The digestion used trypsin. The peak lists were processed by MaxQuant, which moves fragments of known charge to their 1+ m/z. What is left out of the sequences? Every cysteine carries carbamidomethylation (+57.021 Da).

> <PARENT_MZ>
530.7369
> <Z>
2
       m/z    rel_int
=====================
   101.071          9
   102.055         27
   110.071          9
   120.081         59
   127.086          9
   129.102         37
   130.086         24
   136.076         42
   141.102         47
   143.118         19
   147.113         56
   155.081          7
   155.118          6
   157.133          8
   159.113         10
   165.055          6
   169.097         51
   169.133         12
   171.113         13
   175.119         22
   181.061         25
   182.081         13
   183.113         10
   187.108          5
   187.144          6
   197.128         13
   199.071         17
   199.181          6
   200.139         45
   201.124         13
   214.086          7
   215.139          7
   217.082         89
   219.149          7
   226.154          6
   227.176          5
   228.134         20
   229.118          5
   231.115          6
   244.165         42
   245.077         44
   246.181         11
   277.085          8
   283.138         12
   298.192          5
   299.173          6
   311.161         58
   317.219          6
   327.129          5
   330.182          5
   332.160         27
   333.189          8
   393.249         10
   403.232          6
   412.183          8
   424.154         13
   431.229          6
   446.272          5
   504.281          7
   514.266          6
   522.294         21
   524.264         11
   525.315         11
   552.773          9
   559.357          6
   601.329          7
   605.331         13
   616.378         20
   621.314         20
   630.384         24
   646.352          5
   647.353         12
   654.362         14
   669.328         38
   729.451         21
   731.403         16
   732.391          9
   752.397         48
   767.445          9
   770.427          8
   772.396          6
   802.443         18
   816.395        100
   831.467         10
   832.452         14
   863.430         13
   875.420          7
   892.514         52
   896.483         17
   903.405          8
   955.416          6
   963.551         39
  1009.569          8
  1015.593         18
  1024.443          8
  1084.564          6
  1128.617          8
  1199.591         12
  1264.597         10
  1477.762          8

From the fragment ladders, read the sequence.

Precursor m/z 530.7369, charge 2+, neutral mass 1059.459 Da.

Beginning at water plus a proton (19.018), read the y ions from the C-terminus:
y1 147.113: +128.095 = K
y2 246.181: +99.068 = V
y3 393.249: +147.068 = F
y4 522.294: +129.045 = E
y5 669.328: +147.034 = M(+15.99)
y6 816.395: +147.067 = F
Intact peptide (MH+) less the final y ion: 244.07 = a gap, perhaps D + E, or M(+15.99) + P

From these steps alone: {244.07}FM[Oxidation]EFVK.

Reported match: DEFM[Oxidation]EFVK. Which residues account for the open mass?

DE accounts for the 244.07 gap (calc. 244.070).
Calculated mass 1059.458 Da; observed 1059.459 Da.

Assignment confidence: 99%
Interpreted peaks: 102.055 = imm. E; 120.081 = imm. F; 129.102 = y1-18; 130.086 = y1-17; 147.113 = y1; 217.082 = a2; 245.077 = b2; 246.181 = y2; 393.249 = y3; 424.154 = internal EFM[Oxidation]; 504.281 = y4-18; 522.294 = y4; 605.331 = y5-64; 669.328 = y5; 752.397 = y6-64; 816.395 = y6